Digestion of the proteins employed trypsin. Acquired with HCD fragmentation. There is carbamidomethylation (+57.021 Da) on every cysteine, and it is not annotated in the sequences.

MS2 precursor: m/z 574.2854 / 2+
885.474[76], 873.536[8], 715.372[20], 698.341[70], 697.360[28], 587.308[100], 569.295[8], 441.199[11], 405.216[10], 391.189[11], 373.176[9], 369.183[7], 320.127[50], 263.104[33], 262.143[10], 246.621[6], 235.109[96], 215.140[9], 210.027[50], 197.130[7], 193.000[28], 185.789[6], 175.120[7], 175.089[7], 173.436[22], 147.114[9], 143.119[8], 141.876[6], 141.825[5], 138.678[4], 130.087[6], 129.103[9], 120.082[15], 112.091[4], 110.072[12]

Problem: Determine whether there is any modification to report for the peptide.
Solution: None.

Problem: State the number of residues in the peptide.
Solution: 10 residues in total.

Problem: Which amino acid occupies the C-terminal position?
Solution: K, lysine.

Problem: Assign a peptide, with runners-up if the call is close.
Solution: DFGIQPVEDK (99%)

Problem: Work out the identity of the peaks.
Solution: [(147.114, "y1+"), (262.143, "y2+"), (391.189, "y3+"), (587.308, "y5+"), (715.372, "y6+"), (885.474, "y8+"), (263.104, "b2+"), (320.127, "b3+"), (129.103, "y1-H2O+"), (130.087, "y1-NH3+"), (373.176, "y3-H2O+"), (569.295, "y5-H2O+"), (697.360, "y6-H2O+"), (698.341, "y6-NH3+"), (235.109, "a2+"), (197.130, "int PV"), (441.199, "int PVED"), (120.082, "imm. F")]

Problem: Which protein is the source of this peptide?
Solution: Ataxin-7-like protein 3B (ATXN7L3B, Q96GX2), residues 58 to 67.

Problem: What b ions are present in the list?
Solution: b2 and b3.